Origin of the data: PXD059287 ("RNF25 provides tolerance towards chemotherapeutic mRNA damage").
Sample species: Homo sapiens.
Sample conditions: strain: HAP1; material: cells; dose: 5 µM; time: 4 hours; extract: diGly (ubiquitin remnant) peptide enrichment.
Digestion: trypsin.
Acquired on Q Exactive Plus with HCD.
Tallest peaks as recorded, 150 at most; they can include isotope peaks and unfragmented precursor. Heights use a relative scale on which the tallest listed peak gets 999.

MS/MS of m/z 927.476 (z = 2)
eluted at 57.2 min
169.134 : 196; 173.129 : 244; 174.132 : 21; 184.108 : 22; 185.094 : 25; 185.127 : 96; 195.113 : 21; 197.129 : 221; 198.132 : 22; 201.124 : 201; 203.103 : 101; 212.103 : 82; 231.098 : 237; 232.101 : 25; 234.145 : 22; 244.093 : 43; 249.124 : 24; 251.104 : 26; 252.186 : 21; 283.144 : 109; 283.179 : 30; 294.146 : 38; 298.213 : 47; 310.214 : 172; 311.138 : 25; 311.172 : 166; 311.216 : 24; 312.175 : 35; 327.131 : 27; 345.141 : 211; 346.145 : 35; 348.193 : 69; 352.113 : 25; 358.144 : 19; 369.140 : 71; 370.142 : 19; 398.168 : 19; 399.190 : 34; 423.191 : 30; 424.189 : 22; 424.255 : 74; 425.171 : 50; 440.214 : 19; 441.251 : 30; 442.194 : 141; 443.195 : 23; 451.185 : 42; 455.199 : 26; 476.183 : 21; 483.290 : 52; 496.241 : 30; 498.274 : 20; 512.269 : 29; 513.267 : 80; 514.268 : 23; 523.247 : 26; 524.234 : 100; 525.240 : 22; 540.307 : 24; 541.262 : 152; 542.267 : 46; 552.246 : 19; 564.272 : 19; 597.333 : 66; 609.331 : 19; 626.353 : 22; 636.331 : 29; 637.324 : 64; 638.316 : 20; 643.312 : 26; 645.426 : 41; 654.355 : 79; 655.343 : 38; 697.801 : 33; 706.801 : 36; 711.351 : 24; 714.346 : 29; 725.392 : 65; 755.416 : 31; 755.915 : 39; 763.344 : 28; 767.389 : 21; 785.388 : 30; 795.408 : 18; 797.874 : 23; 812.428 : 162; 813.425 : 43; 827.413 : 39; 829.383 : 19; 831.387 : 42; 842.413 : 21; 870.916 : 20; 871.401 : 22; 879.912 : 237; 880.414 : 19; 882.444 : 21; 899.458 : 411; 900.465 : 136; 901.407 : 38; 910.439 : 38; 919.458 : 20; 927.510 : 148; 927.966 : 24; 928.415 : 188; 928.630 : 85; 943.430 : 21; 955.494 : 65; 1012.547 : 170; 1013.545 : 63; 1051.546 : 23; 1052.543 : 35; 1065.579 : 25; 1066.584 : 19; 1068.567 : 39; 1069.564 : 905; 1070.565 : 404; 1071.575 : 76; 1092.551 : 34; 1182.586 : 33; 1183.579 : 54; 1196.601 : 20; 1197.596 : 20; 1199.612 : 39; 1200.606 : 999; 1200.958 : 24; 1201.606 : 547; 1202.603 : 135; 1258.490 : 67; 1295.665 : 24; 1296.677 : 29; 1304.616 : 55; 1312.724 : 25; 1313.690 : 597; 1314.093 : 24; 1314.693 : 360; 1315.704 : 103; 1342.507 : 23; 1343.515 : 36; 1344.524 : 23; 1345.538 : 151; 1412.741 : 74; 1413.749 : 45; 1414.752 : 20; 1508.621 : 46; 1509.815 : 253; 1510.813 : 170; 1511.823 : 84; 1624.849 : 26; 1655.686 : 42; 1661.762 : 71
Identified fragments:
m/z 185.127: y1 +R[+10.0083]
m/z 298.213: y2 +L
m/z 483.290: y4 +GQ
m/z 597.333: y5 +N
m/z 725.392: y6 +Q
m/z 812.428: y7 +S
m/z 899.458: y8 +S
m/z 1012.547: y9 +L
m/z 1069.564: y10 +G
m/z 1200.606: y11 +M
m/z 1313.690: y12 +I
m/z 1412.741: y13 +V
m/z 1509.815: y14 +P
m/z 755.416: y14(2+)
m/z 231.098: b2 +TE
m/z 345.141: b3 +N
m/z 442.194: b4 +P
m/z 541.262: b5 +V
m/z 654.355: b6 +I
m/z 785.388: b7 +M
m/z 842.413: b8 +G
m/z 955.494: b9 +L
m/z 795.408: y7-NH3
m/z 1051.546: y10-H2O
m/z 1052.543: y10-NH3
m/z 1182.586: y11-H2O
m/z 1183.579: y11-NH3
m/z 1295.665: y12-H2O
m/z 1296.677: y12-NH3
m/z 327.131: b3-H2O
m/z 424.189: b4-H2O
m/z 425.171: b4-NH3
m/z 523.247: b5-H2O
m/z 524.234: b5-NH3
m/z 636.331: b6-H2O
m/z 637.324: b6-NH3
m/z 203.103: a2
m/z 513.267: a5
m/z 626.353: a6
m/z 169.134: int PV-CO
m/z 173.129: int LS-CO
m/z 184.108: int NP-CO
m/z 197.129: int PV
m/z 201.124: int LS
m/z 212.103: int NP
m/z 244.093: int EN
m/z 310.214: int PVI
m/z 311.172: int NPV
m/z 424.255: int NPVI
m/z 440.214: int ENPV
m/z 441.251: int PVIM
m/z 498.274: int PVIMG
m/z 174.132: int LS-CO isotope
m/z 198.132: int PV isotope
m/z 232.101: b2 isotope
m/z 311.216: int PVI isotope
m/z 312.175: int NPV isotope
m/z 346.145: b3 isotope
m/z 443.195: b4 isotope
m/z 514.268: a5 isotope
m/z 525.240: b5-NH3 isotope
m/z 542.267: b5 isotope
m/z 755.915: y14(2+) isotope
m/z 813.425: y7 isotope
m/z 900.465: y8 isotope
m/z 1013.545: y9 isotope
m/z 1070.565: y10 isotope
m/z 1071.575: y10 2nd isotope
m/z 1201.606: y11 isotope
m/z 1202.603: y11 2nd isotope
m/z 1314.693: y12 isotope
m/z 1315.704: y12 2nd isotope
m/z 1413.749: y13 isotope
m/z 1414.752: y13 2nd isotope
m/z 1510.813: y14 isotope
m/z 1511.823: y14 2nd isotope
Candidate peptides:
  TENPVIMGLSSQNGQLR[+10.0083] [99%]
Modifications: a heavy SILAC label on R17 | Chemical formula: C70[13C]6H130N20[15N]4O27S | Monoisotopic mass: 1852.9341 Da | Matched intensity: 76% | Bond coverage: 14 of 16 | Protein's organism: Homo sapiens | Precursor neutral mass: 1852.937 Da | Residues whose order the peaks leave open: T1-E2, G14-Q15